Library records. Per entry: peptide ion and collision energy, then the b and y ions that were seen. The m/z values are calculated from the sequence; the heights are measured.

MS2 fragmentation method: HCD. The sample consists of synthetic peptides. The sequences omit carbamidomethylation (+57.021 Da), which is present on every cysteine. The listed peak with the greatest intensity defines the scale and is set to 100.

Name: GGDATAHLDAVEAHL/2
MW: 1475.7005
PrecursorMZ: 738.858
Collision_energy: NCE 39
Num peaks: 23
115.0502 8 b_2
132.1019 1 y_1
230.0771 46 b_3
269.1608 100 y_2
301.1143 15 b_4
340.1979 23 y_3
402.1619 8 b_5
469.2405 10 y_4
473.1991 6 b_6
502.7616 5 y_9++
568.3090 4 y_5
610.2579 28 b_7
639.3461 5 y_6
723.3420 15 b_8
754.3730 9 y_7
838.3690 22 b_9
867.4570 7 y_8
909.4061 28 b_10
1004.5160 5 y_9
1008.4745 15 b_11
1075.5531 2 y_10
1137.5171 16 b_12
1208.5542 8 b_13

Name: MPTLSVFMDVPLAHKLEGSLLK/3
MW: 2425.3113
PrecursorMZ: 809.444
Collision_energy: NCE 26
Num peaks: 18
229.1005 13 b_2
330.1482 15 b_3
443.2323 12 b_4
653.3981 29 y_12++
702.9323 43 y_13++
760.4457 24 y_14++
825.9660 23 y_15++
899.5002 100 y_16++
949.0344 37 y_17++
955.4993 14 b_17++
992.5504 60 y_18++
1024.6150 13 y_9
1049.0924 20 y_19++
1084.0681 16 b_20++
1099.6163 25 y_20++
1121.5370 15 b_10
1148.1427 43 y_21++
1305.7889 17 y_12

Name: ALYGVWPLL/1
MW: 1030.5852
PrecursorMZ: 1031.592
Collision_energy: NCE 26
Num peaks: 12
185.1284 1 b_2
245.1860 4 y_2
342.2387 57 y_3
348.1918 2 b_3
405.2133 20 b_4
504.2816 69 b_5
528.3181 100 y_4
684.4079 1 y_6
690.3610 95 b_6
787.4138 20 b_7
847.4713 5 y_7
900.4978 16 b_8

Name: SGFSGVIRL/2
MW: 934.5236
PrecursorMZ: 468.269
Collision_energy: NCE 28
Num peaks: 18
132.1019 1 y_1
145.0608 7 b_2
288.2030 6 y_2
292.1292 15 b_3
322.7081 1 y_6++
379.1612 6 b_4
396.2423 7 y_7++
401.2871 15 y_3
402.7218 1 b_8++
436.1827 1 b_5
500.3555 9 y_4
535.2511 2 b_6
557.3770 55 y_5
644.4090 100 y_6
648.3351 1 b_7
791.4774 11 y_7
804.4363 1 b_8
848.4988 5 y_8

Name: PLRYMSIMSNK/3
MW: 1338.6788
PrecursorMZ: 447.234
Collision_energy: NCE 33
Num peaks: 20
131.0815 4 y_2++
147.1128 100 y_1
184.1263 5 b_3++
211.1441 9 b_2
261.1557 49 y_2
265.6579 13 b_4++
348.1878 60 y_3
367.2452 21 b_3
374.6942 36 b_6++
479.2282 93 y_4
530.3085 20 b_4
565.2783 16 y_9++
592.3123 24 y_5
621.8203 45 y_10++
661.3490 23 b_5
679.3444 22 y_6
748.3810 77 b_6
861.4651 41 b_7
973.4482 3 y_8
992.5056 6 b_8

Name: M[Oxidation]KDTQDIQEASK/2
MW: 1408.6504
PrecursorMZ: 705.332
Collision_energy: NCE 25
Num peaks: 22
147.1128 18 y_1
234.1448 37 y_2
276.1376 52 b_2
305.1819 32 y_3
391.1646 35 b_3
434.2245 30 y_4
492.2122 11 b_4
553.2451 9 b_9++
562.2831 15 y_5
620.2708 9 b_5
631.8148 15 y_11++
632.2797 11 b_11++
675.3672 30 y_6
735.2978 35 b_6
790.3941 30 y_7
848.3818 20 b_7
918.4527 20 y_8
1019.5004 46 y_9
1105.4830 17 b_9
1134.5273 100 y_10
1176.5201 25 b_10
1263.5521 11 b_11

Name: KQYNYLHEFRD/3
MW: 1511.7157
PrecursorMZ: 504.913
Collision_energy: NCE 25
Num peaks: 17
134.0448 24 y_1
257.1608 3 b_2
352.1616 57 y_5++
408.7036 10 y_6++
437.2143 19 y_3
474.2403 22 b_7++
490.2352 11 y_7++
534.2671 9 b_4
538.7616 9 b_8++
547.2567 13 y_8++
566.2569 53 y_4
628.7884 86 y_9++
692.8177 100 y_10++
697.3304 29 b_5
703.3158 72 y_5
810.4145 18 b_6
816.3999 7 y_6

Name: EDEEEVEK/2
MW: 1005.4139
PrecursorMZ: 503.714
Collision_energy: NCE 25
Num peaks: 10
147.1128 15 y_1
245.0768 4 b_2
276.1554 17 y_2
375.2238 12 y_3
381.6794 2 y_6++
439.1929 1 y_7++
504.2664 100 y_4
633.3090 16 y_5
762.3516 10 y_6
877.3785 4 y_7

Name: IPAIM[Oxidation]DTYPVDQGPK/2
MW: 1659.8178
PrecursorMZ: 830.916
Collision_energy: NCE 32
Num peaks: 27
147.1128 2 y_1
211.1441 24 b_2
244.1656 14 y_2
282.1812 65 b_3
301.1870 22 y_3
370.7005 1 y_7++
395.2653 11 b_4
429.2456 37 y_4
542.3007 4 b_5
544.2725 22 y_5
633.7872 3 y_11++
643.3409 3 y_6
657.3276 5 b_6
690.3292 4 y_12++
740.3937 100 y_7
758.3753 3 b_7
774.3741 73 y_14++
903.4570 33 y_8
921.4387 6 b_8
1004.5048 29 y_9
1117.5598 1 b_10
1119.5317 41 y_10
1232.5868 2 b_11
1266.5671 29 y_11
1379.6511 9 y_12
1450.6882 12 y_13
1547.7410 2 y_14

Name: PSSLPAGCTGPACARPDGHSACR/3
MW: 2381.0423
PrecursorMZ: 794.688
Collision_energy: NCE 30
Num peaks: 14
185.0921 5 b_2
272.1241 14 b_3
385.2082 11 b_4
553.2980 3 b_6
687.2991 8 y_6
727.8224 3 y_13++
756.3331 4 y_14++
806.8570 3 y_15++
899.3788 3 y_8
915.3831 10 y_17++
950.9016 8 y_18++
999.4280 100 y_19++
1055.9700 2 y_20++
1143.0021 5 y_22++

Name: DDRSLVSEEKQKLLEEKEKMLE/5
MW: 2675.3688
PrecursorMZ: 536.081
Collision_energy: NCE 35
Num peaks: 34
148.0604 99 y_1
194.0848 1 b_3++
231.0612 2 b_2
237.6008 3 b_4++
261.1445 42 y_2
294.1428 4 b_5++
343.6770 1 b_6++
387.1623 7 b_3
392.1850 2 y_3
451.7143 1 b_8++
453.7337 4 y_7++
474.1943 32 b_4
510.2704 3 b_13+++
518.2550 3 y_8++
520.2800 5 y_4
549.3113 3 y_13+++
574.7970 5 y_9++
587.2784 100 b_5
592.3255 9 y_14+++
631.3391 6 y_10++
635.3397 7 y_15+++
649.3225 7 y_5
664.3503 77 y_16+++
686.3468 11 b_6
695.3865 5 y_11++
697.3732 16 y_17+++
708.3599 2 b_12++
759.4158 5 y_12++
777.4175 3 y_6
823.4633 4 y_13++
887.9846 4 y_14++
906.4601 3 y_7
996.0219 2 y_16++
1035.5027 2 y_8